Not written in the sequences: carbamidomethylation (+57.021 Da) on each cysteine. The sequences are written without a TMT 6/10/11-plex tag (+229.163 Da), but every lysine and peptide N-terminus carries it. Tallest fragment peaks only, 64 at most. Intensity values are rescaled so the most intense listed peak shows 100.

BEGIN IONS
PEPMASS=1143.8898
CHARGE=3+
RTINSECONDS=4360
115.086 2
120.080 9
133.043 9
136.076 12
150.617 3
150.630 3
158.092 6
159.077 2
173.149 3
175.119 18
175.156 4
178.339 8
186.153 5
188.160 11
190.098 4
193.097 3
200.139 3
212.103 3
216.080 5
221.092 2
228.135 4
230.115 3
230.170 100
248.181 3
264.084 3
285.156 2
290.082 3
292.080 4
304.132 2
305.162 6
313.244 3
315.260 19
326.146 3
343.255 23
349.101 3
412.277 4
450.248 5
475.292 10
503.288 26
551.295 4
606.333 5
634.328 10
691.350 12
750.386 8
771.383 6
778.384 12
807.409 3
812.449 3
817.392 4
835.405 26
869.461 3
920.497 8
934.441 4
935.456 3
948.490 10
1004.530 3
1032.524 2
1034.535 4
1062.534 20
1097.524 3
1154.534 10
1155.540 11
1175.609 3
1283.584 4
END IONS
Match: LCMGSGLNLCEPNNKEGYYGYTGAFR
Conf.: 99%
Molecular formula: C144[13C]8H231N37[15N]2O45S3 | Mass error: +3.4 ppm | Bond coverage: 16 of 25 | Protein: Serotransferrin (TF, P02787) | Residues: 516-541 | Residues the ladder does not order: C10-K15, G17-Y18, G20-Y21, G23-F25
Fragment annotation:
* 175.119 = y(1) +R
* 450.248 = y(4) +GAF
* 551.295 = y(5) +T
* 771.383 = y(7) +GY
* 934.441 = y(8) +Y
* 1154.534 = y(10) +GY
* 1283.584 = y(11) +E
* 343.255 = b(1) +L
* 503.288 = b(2) +C
* 634.328 = b(3) +M
* 691.350 = b(4) +G
* 778.384 = b(5) +S
* 835.405 = b(6) +G
* 948.490 = b(7) +L
* 1062.534 = b(8) +N
* 1175.609 = b(9) +L
* 158.092 = y(1)-17
* 305.162 = y(2)-17
* 817.392 = b(6)-18
* 315.260 = a(1)
* 475.292 = a(2)
* 606.333 = a(3)
* 750.386 = a(5)
* 807.409 = a(6)
* 920.497 = a(7)
* 1034.535 = a(8)
* 159.077 = int. TG
* 193.097 = int. GY-28
* 200.139 = int. LN-28
* 212.103 = int. PN
* 221.092 = int. GY
* 228.135 = int. LN
* 230.115 = int. TGA
* 264.084 = int. CM-28
* 285.156 = int. GLN
* 290.082 = int. CE
* 292.080 = int. CM
* 326.146 = int. PNN
* 349.101 = int. CMG
* 812.449 = int. PNNKE
* 120.080 = immonium F
* 133.043 = immonium C(cam)
* 136.076 = immonium Y
* 230.170 = whole tag
* 1155.540 = y(10) iso1

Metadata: Taxonomy: Homo sapiens. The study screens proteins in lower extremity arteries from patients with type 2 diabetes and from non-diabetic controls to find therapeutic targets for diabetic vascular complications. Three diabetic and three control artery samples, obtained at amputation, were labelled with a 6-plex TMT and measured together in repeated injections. Lower extremity artery tissue from amputations; proteins digested and TMT6-labelled, pooled, analysed by LC-MS/MS on a TripleTOF 5600 with a 95 min gradient, two repeat injections. The sample: material: lower extremity artery. Digestion was done with trypsin. The fragmentation method was HCD, and the measurements were made on TripleTOF 5600.